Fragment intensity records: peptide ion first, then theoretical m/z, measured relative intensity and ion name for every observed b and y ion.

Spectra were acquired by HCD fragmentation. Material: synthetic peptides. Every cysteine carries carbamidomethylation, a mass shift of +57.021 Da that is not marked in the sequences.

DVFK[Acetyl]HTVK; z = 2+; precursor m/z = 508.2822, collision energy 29
801.462(100) "y6"
401.235(86) "y6²⁺"
654.393(43) "y5"
215.103(31) "b2"
484.288(30) "y4"
147.113(22) "y1"
450.769(21) "y7²⁺"
347.229(11) "y3"
770.383(8) "b6"
246.181(7) "y2"
869.452(5) "b7"
362.171(4) "b3"
669.336(4) "b5"
327.700(3) "y5²⁺"
532.277(3) "b4"

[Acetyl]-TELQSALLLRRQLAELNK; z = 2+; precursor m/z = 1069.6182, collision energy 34
883.002(100) "b15²⁺"
386.192(80) "b3"
933.568(63) "y16²⁺"
996.565(50) "b17²⁺"
261.156(48) "y2"
374.240(34) "y3"
273.108(32) "b2"
769.480(24) "y13²⁺"
785.404(22) "b7"
514.251(21) "b4"
574.320(21) "y5"
939.544(20) "b16²⁺"
601.283(18) "b5"
503.282(17) "y4"
971.563(17) "y8"
818.481(16) "b14²⁺"
147.113(14) "y1"
672.320(13) "b6"
687.404(12) "y6"
662.391(11) "b11²⁺"
726.420(10) "b12²⁺"
815.462(10) "y7"
898.488(10) "b8"
1167.673(10) "b10"
812.996(9) "y14²⁺"
733.962(7) "y12²⁺"
782.962(7) "b13²⁺"
1323.774(7) "b11"
877.026(5) "y15²⁺"
1011.572(5) "b9"

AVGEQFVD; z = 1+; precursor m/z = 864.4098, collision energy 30
632.304(100) "b6"
485.235(47) "b5"
357.177(46) "b4"
171.113(32) "b2"
228.134(29) "b3"
731.372(20) "b7"
508.240(17) "y4"

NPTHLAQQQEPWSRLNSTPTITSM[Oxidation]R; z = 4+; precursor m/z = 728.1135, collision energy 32
881.949(100) "y15²⁺"
821.419(62) "y7"
411.213(46) "y7²⁺"
510.234(35) "y4"
762.389(33) "b7"
623.318(27) "y5"
445.728(25) "b8²⁺"
634.331(25) "b6"
890.448(25) "b8"
724.366(22) "y6"
509.757(19) "b9²⁺"
574.278(19) "b10²⁺"
563.294(17) "b5"
1147.549(17) "b10"
946.470(16) "y16²⁺"
1010.499(15) "y17²⁺"
175.119(12) "y1"
833.422(11) "y14²⁺"
212.103(10) "b2"
409.186(10) "y3"
450.210(10) "b4"
588.302(10) "y15³⁺"
381.698(9) "b7²⁺"
696.867(7) "y12²⁺"
740.383(7) "y13²⁺"
950.974(7) "b16²⁺"
834.423(6) "b22³⁺"
837.411(6) "b14²⁺"
994.490(6) "b17²⁺"
1018.506(6) "b9"
1045.014(6) "b18²⁺"
663.329(4) "b17³⁺"
912.445(4) "b24³⁺"
1009.498(4) "y9"
313.151(2) "b3"